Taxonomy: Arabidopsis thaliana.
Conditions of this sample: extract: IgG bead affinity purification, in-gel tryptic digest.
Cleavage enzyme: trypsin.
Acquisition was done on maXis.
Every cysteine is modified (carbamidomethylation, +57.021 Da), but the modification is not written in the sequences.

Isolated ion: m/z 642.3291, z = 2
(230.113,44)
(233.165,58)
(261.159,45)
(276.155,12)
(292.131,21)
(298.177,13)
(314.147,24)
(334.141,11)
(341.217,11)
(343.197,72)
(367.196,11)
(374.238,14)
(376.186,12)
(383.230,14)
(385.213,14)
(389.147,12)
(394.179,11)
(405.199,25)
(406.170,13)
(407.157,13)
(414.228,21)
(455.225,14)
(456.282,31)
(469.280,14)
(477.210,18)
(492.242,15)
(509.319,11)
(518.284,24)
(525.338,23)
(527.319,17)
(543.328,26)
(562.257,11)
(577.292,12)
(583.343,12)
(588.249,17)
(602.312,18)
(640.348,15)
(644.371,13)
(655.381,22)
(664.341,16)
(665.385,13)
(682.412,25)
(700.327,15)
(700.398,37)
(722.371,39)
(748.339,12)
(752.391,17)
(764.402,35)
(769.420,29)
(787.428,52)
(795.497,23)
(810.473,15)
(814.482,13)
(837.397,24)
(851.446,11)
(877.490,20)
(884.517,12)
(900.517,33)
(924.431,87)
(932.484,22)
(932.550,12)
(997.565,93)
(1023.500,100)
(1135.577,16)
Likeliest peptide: FLVSDGFLEEK
Chance of being right: 0.99
Mods: none
Elemental formula: C60H90N12O19
Mass error: -0.7 ppm
Matched intensity: 28%
Bonds covered: 7 of 10
Measured neutral mass: 1282.644 Da
Order not shown by the fragments: F1-L2, G6-F7, E10-K11
Annotation:
(230.113,44) = none
(233.165,58) = a2
(261.159,45) = b2
(276.155,12) = y2
(292.131,21) = none
(298.177,13) = none
(314.147,24) = none
(334.141,11) = none
(341.217,11) = none
(343.197,72) = none
(367.196,11) = none
(374.238,14) = none
(376.186,12) = none
(383.230,14) = none
(385.213,14) = none
(389.147,12) = none
(394.179,11) = none
(405.199,25) = y3
(406.170,13) = none
(407.157,13) = int. SDGF
(414.228,21) = none
(455.225,14) = none
(456.282,31) = none
(469.280,14) = none
(477.210,18) = none
(492.242,15) = none
(509.319,11) = none
(518.284,24) = y4
(525.338,23) = none
(527.319,17) = none
(543.328,26) = none
(562.257,11) = none
(577.292,12) = none
(583.343,12) = none
(588.249,17) = none
(602.312,18) = none
(640.348,15) = none
(644.371,13) = none
(655.381,22) = none
(664.341,16) = none
(665.385,13) = none
(682.412,25) = none
(700.327,15) = none
(700.398,37) = none
(722.371,39) = y6
(748.339,12) = none
(752.391,17) = none
(764.402,35) = none
(769.420,29) = none
(787.428,52) = none
(795.497,23) = none
(810.473,15) = none
(814.482,13) = none
(837.397,24) = y7
(851.446,11) = none
(877.490,20) = none
(884.517,12) = none
(900.517,33) = none
(924.431,87) = y8
(932.484,22) = none
(932.550,12) = none
(997.565,93) = none
(1023.500,100) = y9
(1135.577,16) = none